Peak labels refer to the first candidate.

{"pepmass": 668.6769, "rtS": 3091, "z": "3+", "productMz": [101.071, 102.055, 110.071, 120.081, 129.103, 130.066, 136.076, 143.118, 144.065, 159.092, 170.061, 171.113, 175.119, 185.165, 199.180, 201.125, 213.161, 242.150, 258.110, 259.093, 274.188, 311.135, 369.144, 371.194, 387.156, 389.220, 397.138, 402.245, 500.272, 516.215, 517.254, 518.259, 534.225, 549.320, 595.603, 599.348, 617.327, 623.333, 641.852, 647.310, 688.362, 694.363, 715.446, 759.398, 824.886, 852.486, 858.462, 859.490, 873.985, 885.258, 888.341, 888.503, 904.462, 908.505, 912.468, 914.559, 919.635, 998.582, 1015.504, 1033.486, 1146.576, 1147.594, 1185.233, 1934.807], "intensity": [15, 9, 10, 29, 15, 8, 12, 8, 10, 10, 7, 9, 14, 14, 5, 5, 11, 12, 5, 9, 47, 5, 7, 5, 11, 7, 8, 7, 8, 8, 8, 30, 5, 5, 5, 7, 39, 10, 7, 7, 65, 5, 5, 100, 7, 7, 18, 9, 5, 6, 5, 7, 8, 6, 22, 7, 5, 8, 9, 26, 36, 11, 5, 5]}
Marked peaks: {"y1": 175.119, "y2": 274.188, "y3": 389.220, "y4": 518.259, "y5": 617.327, "y6": 688.362, "y7": 759.398, "y8": 858.462, "b2": 259.093, "b3": 387.156, "b4": 534.225, "b5": 647.310, "b8": 1033.486, "b8^2": 517.254, "b9": 1146.576, "b10^2": 623.333, "b12^2": 694.363, "y7-18^2": 371.194, "b3-18": 369.144, "b4-18": 516.215, "a1": 144.065, "internal-VA-28": 143.118, "internal-VA": 171.113, "internal-LV-28": 185.165, "internal-LV": 213.161, "internal-VAA": 242.150, "internal-LKEE": 500.272, "imm. Q": 101.071, "imm. E": 102.055, "imm. F": 120.081}
Leading candidate: [+42.0106]-ESQFLKEELVAAVEDVR
Certainty: 0.99
Modifications: acetylation on the N-terminus; Calculated mass: 2003.0211 Da; Error: -6.1 ppm; Explained intensity: 69%; Cleavages seen: 13 of 16; Protein: Catenin alpha-1 (CTNNA1, P35221); Protein positions: 82-98; Organism: Homo sapiens; Observed mass: 2003.009 Da; Order not fixed by the main ion series: E1-S2, K6-E8

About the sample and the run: Taxon: Homo sapiens. The proteins had been digested by trypsin. Fragmented by HCD.